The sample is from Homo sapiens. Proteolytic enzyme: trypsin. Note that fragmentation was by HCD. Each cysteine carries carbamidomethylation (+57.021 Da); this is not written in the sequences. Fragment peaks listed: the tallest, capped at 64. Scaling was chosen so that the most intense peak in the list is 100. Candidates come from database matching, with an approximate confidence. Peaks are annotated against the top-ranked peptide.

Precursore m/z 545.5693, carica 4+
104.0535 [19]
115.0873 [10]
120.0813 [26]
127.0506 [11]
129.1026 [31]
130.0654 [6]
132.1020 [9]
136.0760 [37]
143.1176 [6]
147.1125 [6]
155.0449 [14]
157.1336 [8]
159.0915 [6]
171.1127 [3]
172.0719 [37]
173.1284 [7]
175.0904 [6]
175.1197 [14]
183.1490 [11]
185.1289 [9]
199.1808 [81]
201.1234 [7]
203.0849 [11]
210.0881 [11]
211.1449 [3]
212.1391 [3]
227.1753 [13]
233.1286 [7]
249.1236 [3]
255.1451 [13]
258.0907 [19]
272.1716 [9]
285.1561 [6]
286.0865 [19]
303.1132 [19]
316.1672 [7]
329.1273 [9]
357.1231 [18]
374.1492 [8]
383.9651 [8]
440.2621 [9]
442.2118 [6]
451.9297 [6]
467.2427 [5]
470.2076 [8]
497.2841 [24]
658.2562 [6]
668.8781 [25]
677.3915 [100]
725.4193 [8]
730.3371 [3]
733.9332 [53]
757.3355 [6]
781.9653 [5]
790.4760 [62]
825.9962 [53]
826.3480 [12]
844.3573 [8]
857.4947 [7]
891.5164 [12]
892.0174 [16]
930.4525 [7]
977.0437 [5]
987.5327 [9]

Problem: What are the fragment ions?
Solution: [(175.1197, "y1"), (272.1716, "y2"), (440.2621, "y4"), (497.2841, "y5"), (987.5327, "y9"), (677.3915, "y12++"), (451.9297, "y12+++"), (733.9332, "y13++"), (790.4760, "y14++"), (825.9962, "y15++"), (891.5164, "y16++"), (977.0437, "y18++"), (227.1753, "b2"), (255.1451, "y2-NH3"), (668.8781, "y12-NH3++"), (725.4193, "y13-NH3++"), (781.9653, "y14-NH3++"), (199.1808, "a2"), (143.1176, "int IG-CO"), (157.1336, "int AL-CO"), (171.1127, "int IG"), (172.0719, "int GN"), (175.0904, "int MA-CO"), (183.1490, "int LP-CO"), (185.1289, "int AL"), (203.0849, "int MA"), (211.1449, "int LP"), (285.1561, "int IGN"), (303.1132, "int GNM"), (316.1672, "int MAL"), (374.1492, "int GNMA"), (104.0535, "immonium M"), (120.0813, "immonium F"), (892.0174, "y16++ isotope")]

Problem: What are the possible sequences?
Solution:
#1 LIGNMALLPIRSQFKGPAPR [99%]

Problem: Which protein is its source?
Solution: Actin-related protein 2/3 complex subunit 3 (ARPC3, O15145), residues 15 to 34.

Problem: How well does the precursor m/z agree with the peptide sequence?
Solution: The m/z calculates to 545.5688, so the error is +1.0 ppm.